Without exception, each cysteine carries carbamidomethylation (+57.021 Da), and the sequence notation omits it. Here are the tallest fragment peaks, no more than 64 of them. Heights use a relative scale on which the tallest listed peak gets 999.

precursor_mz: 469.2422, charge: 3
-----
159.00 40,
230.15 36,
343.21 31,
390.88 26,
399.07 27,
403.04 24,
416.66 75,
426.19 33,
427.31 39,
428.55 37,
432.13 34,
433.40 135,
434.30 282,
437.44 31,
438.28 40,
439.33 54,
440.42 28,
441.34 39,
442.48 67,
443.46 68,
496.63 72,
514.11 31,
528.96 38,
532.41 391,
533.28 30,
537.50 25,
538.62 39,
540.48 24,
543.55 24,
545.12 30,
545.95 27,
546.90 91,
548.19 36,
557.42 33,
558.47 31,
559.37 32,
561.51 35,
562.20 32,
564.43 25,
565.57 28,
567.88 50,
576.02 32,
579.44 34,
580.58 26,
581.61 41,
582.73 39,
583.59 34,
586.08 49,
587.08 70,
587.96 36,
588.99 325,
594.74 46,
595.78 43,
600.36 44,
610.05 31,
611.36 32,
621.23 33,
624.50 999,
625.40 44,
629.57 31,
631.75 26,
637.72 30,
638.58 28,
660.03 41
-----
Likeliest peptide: SAAIACRGEIETK [secure]
Elemental formula: C57H100N18O21S | Theoretical neutral mass: 1404.7031 Da | Matched intensity: 47% | Bond coverage: 3 of 12 | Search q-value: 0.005 | Species: Drosophila melanogaster | Precursor neutral mass: 1404.705 Da | Order not shown by the fragments: S1-A2, A5-K13
Explained peaks: [(159.00, "b2"), (343.21, "b4"), (434.30, "y12-H2O^3"), (532.41, "y9^2"), (588.99, "y10^2"), (624.50, "y11^2")]

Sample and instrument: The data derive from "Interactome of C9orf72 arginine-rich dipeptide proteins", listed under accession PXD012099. Organism(s): Drosophila melanogaster. The study identifies in vivo interaction partners of the toxic C9orf72 arginine-rich dipeptide repeat proteins (polyGR, polyPR) in adult Drosophila neurons. Tagged dipeptide proteins were expressed in adult neurons and purified by tandem affinity purification for LC-MS/MS, with polyGA as negative control and three independent replicates. Experimental condition: material: brain (adult neurons); genotype: elavGS-driven polyPR (90-100 repeats) with GSTAP tag; treatment: bait: polyPR; extract: tandem affinity purification (GSTAP). Digestion: trypsin. Fragmentation was carried out by CID, with LTQ Orbitrap Velos as the instrument. Fragment tolerance: 0.5 m/z.